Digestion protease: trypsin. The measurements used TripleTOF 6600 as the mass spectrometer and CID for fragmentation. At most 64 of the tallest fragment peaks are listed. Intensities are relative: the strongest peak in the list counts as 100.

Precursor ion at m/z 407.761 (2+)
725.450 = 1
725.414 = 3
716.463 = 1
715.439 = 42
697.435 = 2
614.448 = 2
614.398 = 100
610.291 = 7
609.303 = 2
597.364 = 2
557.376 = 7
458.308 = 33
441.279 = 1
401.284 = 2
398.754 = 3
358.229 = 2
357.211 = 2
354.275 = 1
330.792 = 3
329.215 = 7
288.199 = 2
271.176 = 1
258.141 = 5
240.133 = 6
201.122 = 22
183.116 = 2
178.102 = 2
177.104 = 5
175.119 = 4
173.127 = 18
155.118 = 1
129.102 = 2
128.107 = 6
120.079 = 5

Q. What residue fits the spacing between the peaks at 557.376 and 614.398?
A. gap=57.022; residue=glycine (G); residue mass=57.021

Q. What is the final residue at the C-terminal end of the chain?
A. Arginine (R).

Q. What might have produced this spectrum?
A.
  VTGVGILR (confidence 99%)

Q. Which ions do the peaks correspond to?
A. 175.119 = y1, 288.199 = y2, 401.284 = y3, 458.308 = y4, 557.376 = y5, 614.398 = y6, 715.439 = y7, 358.229 = y7^2, 201.122 = b2, 258.141 = b3, 357.211 = b4, 271.176 = y2-17, 441.279 = y4-17, 597.364 = y6-17, 697.435 = y7-18, 183.116 = b2-18, 240.133 = b3-18, 173.127 = a2, 329.215 = a4, 398.754 = parent-18^2